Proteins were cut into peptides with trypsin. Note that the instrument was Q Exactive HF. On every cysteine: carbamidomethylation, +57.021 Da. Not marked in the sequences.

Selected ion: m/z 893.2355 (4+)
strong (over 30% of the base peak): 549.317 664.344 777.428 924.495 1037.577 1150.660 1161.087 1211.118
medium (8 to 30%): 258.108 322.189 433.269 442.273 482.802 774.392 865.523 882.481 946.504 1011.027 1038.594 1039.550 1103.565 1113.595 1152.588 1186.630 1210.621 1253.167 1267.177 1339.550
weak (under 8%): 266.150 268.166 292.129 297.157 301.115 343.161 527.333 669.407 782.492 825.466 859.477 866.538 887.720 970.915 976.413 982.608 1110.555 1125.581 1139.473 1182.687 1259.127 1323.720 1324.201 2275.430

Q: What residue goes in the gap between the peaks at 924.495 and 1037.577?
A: For a gap of 113.082, the match is leucine or isoleucine (L/I), with residue mass 113.084.

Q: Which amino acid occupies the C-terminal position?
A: Arginine, i.e. R.

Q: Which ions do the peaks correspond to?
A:
322.189 → y2
549.317 → y4
664.344 → y5
777.428 → y6
924.495 → y7
1037.577 → y8
1150.660 → y9
1259.127 → y20²⁺
669.407 → b7
782.492 → b8
442.273 → b9²⁺
982.608 → b10
527.333 → b11²⁺
1182.687 → b12
882.481 → b16²⁺
946.504 → b17²⁺
1011.027 → b18²⁺
1039.550 → b19²⁺
1103.565 → b20²⁺
1161.087 → b21²⁺
774.392 → b21³⁺
1210.621 → b22²⁺
1267.177 → b23²⁺
865.523 → b9-H2O
433.269 → b9-H2O²⁺
482.802 → b10-H2O²⁺
258.108 → internal QE
301.115 → internal GQD
343.161 → internal QDV
1211.118 → b22²⁺ 13C

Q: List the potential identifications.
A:
* ARVALTGLTVAEYFRDQEGQDVLLFIDNIFR, probability 99%

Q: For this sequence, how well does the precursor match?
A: By calculation the m/z is 893.2242, which means an error of +12.6 ppm.

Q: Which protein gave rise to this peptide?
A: ATP synthase subunit beta (GEV33_008295, A0A8J6HHL0, Tenebrio molitor), residues 64 to 94; the same sequence is also encoded elsewhere (other genes: 1).